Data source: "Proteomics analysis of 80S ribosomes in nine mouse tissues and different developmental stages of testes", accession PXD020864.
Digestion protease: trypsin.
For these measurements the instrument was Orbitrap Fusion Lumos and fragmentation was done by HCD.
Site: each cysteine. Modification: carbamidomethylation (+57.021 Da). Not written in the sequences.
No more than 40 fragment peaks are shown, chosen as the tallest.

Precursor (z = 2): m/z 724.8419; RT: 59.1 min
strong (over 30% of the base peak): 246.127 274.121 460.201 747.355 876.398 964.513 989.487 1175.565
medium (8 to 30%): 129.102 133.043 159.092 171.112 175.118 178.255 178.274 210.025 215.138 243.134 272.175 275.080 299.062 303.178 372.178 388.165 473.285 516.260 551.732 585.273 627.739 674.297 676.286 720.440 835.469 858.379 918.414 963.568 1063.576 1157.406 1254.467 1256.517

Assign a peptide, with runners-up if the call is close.
1) CLWLECNGIQR - 99%

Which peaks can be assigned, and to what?
a1 (133.043) | imm(W) (159.092) | int GI (171.112) | y1 (175.118) | int LE-CO (215.138) | int LE (243.134) | a2 (246.127) | b2 (274.121) | int CN (275.080) | y2 (303.178) | b3 (460.201) | y4 (473.285) | y6 (747.355) | y7-H2O (858.379) | y7 (876.398) | y8 (989.487) | y9 (1175.565)

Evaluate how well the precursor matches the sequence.
Calculation gives m/z 724.8423, hence an error of -0.5 ppm.